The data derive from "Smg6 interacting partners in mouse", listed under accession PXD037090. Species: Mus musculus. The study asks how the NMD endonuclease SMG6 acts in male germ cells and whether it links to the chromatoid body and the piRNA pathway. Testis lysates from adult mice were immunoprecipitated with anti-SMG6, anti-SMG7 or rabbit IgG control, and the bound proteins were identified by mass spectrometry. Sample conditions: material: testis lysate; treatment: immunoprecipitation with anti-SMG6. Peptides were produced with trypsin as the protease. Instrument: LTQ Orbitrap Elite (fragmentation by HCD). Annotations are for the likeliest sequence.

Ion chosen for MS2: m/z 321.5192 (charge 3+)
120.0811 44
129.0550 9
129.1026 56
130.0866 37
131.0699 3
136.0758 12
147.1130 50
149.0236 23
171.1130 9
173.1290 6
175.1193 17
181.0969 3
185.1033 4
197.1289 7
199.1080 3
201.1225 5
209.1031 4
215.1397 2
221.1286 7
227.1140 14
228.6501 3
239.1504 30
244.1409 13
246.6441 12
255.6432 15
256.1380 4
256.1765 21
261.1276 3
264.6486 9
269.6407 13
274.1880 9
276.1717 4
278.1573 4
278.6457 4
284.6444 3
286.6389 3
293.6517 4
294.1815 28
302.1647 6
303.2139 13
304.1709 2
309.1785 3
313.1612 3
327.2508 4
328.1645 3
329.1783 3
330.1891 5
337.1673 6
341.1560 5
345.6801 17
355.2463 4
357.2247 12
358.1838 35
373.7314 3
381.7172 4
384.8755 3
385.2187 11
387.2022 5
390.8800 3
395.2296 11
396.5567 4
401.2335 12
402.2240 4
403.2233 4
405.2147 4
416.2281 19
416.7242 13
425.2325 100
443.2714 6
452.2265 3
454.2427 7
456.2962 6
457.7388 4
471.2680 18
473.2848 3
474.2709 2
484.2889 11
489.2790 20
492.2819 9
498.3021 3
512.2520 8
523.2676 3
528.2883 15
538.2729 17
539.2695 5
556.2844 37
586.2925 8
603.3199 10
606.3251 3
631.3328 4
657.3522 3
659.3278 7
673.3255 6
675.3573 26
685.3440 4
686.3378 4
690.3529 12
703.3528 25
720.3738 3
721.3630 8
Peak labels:
- y1 +K, 147.1130
- y2 +F, 294.1815
- y3 +T, 395.2296
- y4 +P, 492.2819
- y4++, 246.6441
- y5 +N, 606.3251
- y6++ +R, 381.7172
- y7++ +S, 425.2325
- b2 +IS, 201.1225
- b3 +R, 357.2247
- b4 +N, 471.2680
- y1-H2O, 129.1026
- y1-NH3, 130.0866
- y2-H2O, 276.1717
- y4-H2O, 474.2709
- y7-H2O++, 416.2281
- y7-NH3++, 416.7242
- b4-NH3, 454.2427
- a2, 173.1290
- a4, 443.2714
- internal-SRN, 358.1838
- Imm-F, 120.0811
Match: ISRNPTFK, probability 0.99
PTMs: none; Formula: C43H71N13O12; Calculated monoisotopic mass: 961.5345 Da; Precursor error: +1.3 ppm; Intensity explained: 43%; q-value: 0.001; Taxon: Mus musculus; Measured neutral mass: 961.536 Da; Residues the ladder does not order: none